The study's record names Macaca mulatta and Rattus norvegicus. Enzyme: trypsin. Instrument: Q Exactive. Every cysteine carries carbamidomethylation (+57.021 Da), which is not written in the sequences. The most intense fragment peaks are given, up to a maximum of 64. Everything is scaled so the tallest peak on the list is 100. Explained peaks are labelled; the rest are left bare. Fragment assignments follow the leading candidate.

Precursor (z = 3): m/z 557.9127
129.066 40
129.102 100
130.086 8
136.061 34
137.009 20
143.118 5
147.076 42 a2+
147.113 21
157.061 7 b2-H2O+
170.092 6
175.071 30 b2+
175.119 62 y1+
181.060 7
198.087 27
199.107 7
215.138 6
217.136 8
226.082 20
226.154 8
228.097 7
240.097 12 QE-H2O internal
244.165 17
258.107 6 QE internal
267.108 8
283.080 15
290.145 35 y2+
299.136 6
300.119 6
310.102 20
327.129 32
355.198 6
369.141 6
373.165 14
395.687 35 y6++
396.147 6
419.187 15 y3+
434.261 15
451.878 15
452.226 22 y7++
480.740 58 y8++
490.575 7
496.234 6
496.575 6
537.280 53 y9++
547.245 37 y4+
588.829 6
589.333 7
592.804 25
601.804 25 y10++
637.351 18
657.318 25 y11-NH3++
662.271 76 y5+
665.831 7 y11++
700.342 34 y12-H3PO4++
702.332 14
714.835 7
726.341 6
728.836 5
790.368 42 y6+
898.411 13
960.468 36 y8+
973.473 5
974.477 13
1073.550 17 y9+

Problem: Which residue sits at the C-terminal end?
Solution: R, that is, arginine.

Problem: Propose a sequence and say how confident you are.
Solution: SSS(+79.97)QELGLKDQEDR [0.95]